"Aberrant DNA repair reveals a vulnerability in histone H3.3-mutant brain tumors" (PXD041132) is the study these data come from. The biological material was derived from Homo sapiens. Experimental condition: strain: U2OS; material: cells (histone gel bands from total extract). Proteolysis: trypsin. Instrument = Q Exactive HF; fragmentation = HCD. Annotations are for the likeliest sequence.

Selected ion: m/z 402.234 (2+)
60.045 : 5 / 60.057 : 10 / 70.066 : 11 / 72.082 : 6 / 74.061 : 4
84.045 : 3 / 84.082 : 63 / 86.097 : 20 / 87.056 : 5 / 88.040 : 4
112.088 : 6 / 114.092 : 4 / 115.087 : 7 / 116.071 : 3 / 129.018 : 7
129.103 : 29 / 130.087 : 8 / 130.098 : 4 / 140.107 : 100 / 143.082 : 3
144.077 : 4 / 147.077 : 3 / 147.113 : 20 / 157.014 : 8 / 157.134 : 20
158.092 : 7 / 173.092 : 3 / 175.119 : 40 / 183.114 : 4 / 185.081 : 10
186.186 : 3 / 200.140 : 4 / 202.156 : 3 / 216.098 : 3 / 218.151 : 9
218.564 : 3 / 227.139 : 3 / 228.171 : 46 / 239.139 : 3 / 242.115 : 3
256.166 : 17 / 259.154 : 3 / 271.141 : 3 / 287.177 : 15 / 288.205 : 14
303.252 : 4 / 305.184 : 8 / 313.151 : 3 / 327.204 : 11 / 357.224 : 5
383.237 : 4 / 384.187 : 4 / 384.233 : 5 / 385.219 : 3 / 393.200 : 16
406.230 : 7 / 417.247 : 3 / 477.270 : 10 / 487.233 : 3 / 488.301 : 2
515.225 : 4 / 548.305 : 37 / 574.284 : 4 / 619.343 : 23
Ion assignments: 60.045 = S immonium, 74.061 = T immonium, 84.082 = K-17 immonium, 129.103 = y1-18, 130.087 = y1-17, 147.113 = y1, 157.134 = a1, 200.140 = y2-18, 218.151 = y2, 228.171 = a2, 239.139 = y5^2, 256.166 = b2, 305.184 = y3, 327.204 = b3, 406.230 = y4, 477.270 = y5, 548.305 = y6, 619.343 = y7
Proposed sequence: K[Propionyl]AAATSAK - 90%
Molecular formula: C34H62N10O12 | Bond coverage: 7 of 7 | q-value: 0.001 | Organism: Homo sapiens | Neutral mass: 802.453 Da | Residues whose order the peaks leave open: none